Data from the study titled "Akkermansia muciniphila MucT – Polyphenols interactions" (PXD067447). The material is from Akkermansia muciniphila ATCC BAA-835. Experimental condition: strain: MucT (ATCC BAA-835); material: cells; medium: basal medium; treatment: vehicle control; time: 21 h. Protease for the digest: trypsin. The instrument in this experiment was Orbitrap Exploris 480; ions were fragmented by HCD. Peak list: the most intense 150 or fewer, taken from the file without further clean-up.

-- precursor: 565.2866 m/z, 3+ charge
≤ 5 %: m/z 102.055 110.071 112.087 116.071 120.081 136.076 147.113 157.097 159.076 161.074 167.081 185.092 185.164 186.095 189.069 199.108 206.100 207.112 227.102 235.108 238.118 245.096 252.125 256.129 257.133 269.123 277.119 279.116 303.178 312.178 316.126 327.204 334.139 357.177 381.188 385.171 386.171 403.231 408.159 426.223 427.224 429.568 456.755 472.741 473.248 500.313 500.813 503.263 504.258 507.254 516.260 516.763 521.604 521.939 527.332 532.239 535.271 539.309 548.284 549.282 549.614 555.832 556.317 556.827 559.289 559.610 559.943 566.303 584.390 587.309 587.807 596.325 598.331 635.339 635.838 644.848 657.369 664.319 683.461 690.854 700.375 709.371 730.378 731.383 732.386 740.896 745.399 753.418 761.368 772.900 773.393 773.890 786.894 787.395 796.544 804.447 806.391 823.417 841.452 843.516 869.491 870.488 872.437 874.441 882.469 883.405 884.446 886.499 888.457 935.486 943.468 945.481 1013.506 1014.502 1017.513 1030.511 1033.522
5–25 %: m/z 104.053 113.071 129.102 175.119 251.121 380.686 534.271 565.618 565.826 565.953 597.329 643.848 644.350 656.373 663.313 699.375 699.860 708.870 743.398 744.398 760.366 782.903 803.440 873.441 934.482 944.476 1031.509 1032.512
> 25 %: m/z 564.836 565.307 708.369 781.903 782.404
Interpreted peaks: 175.12 y1 +R; 403.23 y3 +VE; 534.27 y4 +M; 663.31 y5 +E; 760.37 y6 +P; 380.69 y6(2+); 888.46 y7 +K; 1017.51 y8 +E; 587.31 y9(2+) +R; 643.85 y10(2+) +I; 429.57 y10(3+); 708.37 y11(2+) +E; 781.90 y12(2+) +F; 521.60 y12(3+); 279.12 b2 +MF; 408.16 b3 +E; 806.39 b6 +IRE; 934.48 b7 +K; 516.26 y4-18; 635.34 y10-17(2+); 699.86 y11-17(2+); 772.90 y12-18(2+); 773.39 y12-17(2+); 251.12 a2; 559.61 p-17(3+); 199.11 int. PE-28; 227.10 int. PE; 277.12 int. FE; 527.33 int. IREK; 102.06 Imm-E; 104.05 Imm-M; 112.09 Imm-R-17; 120.08 Imm-F; 252.13 a2+i; 381.19 y6(2+)+i; 521.94 y12(3+)+i; 535.27 y4+i; 559.94 p-17(3+)+i; 587.81 y9(2+)+i; 635.84 y10-17(2+)+i; 644.35 y10(2+)+i; 644.85 y10(2+)+2i; 664.32 y5+i; 708.87 y11(2+)+i; 709.37 y11(2+)+2i; 761.37 y6+i; 773.89 y12-17(2+)+i; 782.40 y12(2+)+i; 782.90 y12(2+)+2i; 935.49 b7+i
Peptide call: MFEIREKPEMVER (99%)
Chemical formula: C73H120N20O22S2; Monoisotopic mass: 1692.8327 Da; Bond coverage: 11 of 12; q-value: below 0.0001; Organism: Akkermansia muciniphila